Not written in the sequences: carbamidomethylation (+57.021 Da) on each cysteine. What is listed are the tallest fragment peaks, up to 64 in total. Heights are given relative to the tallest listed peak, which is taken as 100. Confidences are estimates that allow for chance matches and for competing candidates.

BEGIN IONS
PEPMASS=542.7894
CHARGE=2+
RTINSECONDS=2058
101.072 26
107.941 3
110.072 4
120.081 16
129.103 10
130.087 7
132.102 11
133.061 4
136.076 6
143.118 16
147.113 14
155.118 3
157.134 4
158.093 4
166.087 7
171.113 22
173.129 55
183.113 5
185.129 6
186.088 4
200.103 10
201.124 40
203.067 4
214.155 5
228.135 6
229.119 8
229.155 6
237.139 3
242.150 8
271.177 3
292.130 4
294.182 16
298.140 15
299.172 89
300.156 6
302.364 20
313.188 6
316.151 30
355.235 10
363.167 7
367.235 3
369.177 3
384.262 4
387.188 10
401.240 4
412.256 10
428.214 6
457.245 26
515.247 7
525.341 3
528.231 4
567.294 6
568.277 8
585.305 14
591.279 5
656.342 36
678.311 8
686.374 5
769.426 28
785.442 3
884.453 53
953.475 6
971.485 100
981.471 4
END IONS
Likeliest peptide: ISDLAQYFK (99%)
Modifications: none; Chemical formula: C51H77N11O15; Theoretical neutral mass: 1083.5601 Da; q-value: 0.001; Neutral mass: 1083.564 Da; Order taken from the database: none
Annotation: 147.113 (y1) | 294.182 (y2) | 457.245 (y3) | 585.305 (y4) | 656.342 (y5) | 769.426 (y6) | 884.453 (y7) | 971.485 (y8) | 201.124 (b2) | 316.151 (b3) | 129.103 (y1-H2O) | 130.087 (y1-NH3) | 567.294 (y4-H2O) | 568.277 (y4-NH3) | 953.475 (y8-H2O) | 183.113 (b2-H2O) | 298.140 (b3-H2O) | 173.129 (a2) | 157.134 (LA-CO internal) | 185.129 (LA internal) | 200.103 (AQ internal) | 203.067 (SD internal) | 229.119 (DL internal) | 292.130 (QY internal) | 300.156 (DLA internal) | 313.188 (LAQ internal) | 363.167 (AQY internal) | 387.188 (SDLA internal) | 428.214 (DLAQ internal) | 101.072 (immonium Q) | 120.081 (immonium F) | 136.076 (immonium Y)

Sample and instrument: The sample was taken from Legionella pneumophila. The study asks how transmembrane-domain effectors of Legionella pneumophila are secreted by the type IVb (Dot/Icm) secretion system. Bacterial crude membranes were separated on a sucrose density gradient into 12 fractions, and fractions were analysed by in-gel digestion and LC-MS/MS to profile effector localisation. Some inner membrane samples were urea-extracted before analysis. Sucrose gradient membrane fractionation into 12 fractions, optional 8 M urea extraction, SDS-PAGE, in-gel trypsin/chymotrypsin digestion; Easy-nLC 1200 reversed phase 57 or 87 min gradient, Q Exactive HF data-dependent HCD. Digestion protease: trypsin. Frag. method: HCD.